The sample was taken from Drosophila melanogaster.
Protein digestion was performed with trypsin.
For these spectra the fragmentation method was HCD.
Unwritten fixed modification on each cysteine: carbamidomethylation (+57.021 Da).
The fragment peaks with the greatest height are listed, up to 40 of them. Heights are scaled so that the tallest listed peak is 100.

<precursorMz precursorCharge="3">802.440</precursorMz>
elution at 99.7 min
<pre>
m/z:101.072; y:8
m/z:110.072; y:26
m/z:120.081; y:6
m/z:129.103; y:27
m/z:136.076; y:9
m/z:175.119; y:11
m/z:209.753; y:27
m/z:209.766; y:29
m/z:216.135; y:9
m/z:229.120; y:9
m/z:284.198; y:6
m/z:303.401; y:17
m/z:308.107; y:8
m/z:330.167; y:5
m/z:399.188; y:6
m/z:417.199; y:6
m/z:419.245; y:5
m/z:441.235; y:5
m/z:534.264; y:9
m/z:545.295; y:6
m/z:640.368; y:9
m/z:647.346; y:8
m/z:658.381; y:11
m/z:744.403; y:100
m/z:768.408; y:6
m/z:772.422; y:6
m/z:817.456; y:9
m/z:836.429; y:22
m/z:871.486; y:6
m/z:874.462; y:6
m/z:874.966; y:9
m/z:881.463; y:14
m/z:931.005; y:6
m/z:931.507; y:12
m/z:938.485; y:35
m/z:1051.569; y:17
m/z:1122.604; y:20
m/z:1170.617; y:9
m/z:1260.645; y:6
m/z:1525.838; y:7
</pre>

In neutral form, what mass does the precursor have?
It is 2404.298 Da, since (m/z − 1.00728) × 3 gives that value.

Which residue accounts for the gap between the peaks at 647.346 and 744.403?
Spacing 97.057 -> proline (P), residue mass 97.053.

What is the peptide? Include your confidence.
{"LDTSKLNVNGGAIALGHPLGASGSR": "very strong"}

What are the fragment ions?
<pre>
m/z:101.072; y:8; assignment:?
m/z:110.072; y:26; assignment:H immonium
m/z:120.081; y:6; assignment:?
m/z:129.103; y:27; assignment:?
m/z:136.076; y:9; assignment:?
m/z:175.119; y:11; assignment:y1
m/z:209.753; y:27; assignment:?
m/z:209.766; y:29; assignment:?
m/z:216.135; y:9; assignment:int. SK
m/z:229.120; y:9; assignment:b2
m/z:284.198; y:6; assignment:?
m/z:303.401; y:17; assignment:?
m/z:308.107; y:8; assignment:?
m/z:330.167; y:5; assignment:b3
m/z:399.188; y:6; assignment:b4-H2O
m/z:417.199; y:6; assignment:b4
m/z:419.245; y:5; assignment:?
m/z:441.235; y:5; assignment:y9 2+
m/z:534.264; y:9; assignment:y6
m/z:545.295; y:6; assignment:b5
m/z:640.368; y:9; assignment:b6-H2O
m/z:647.346; y:8; assignment:y7
m/z:658.381; y:11; assignment:b6
m/z:744.403; y:100; assignment:y8
m/z:768.408; y:6; assignment:?
m/z:772.422; y:6; assignment:b7
m/z:817.456; y:9; assignment:?
m/z:836.429; y:22; assignment:?
m/z:871.486; y:6; assignment:b8
m/z:874.462; y:6; assignment:y19 2+
m/z:874.966; y:9; assignment:y19 2+ isotope
m/z:881.463; y:14; assignment:y9
m/z:931.005; y:6; assignment:y20 2+
m/z:931.507; y:12; assignment:y20 2+ isotope
m/z:938.485; y:35; assignment:y10
m/z:1051.569; y:17; assignment:y11
m/z:1122.604; y:20; assignment:y12
m/z:1170.617; y:9; assignment:b12
m/z:1260.645; y:6; assignment:?
m/z:1525.838; y:7; assignment:?
</pre>

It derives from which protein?
HL08109p (Acaa, Q9VL70), residues 338 to 362.

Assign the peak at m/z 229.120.
At m/z 229.120 the ion is b2, which denotes the first 2 residues (LD), charge 1+.

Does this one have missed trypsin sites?
Yes, 1: after K5.

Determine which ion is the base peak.
m/z 744.403 represents y8, namely the last 8 residues (PLGASGSR), charge 1+.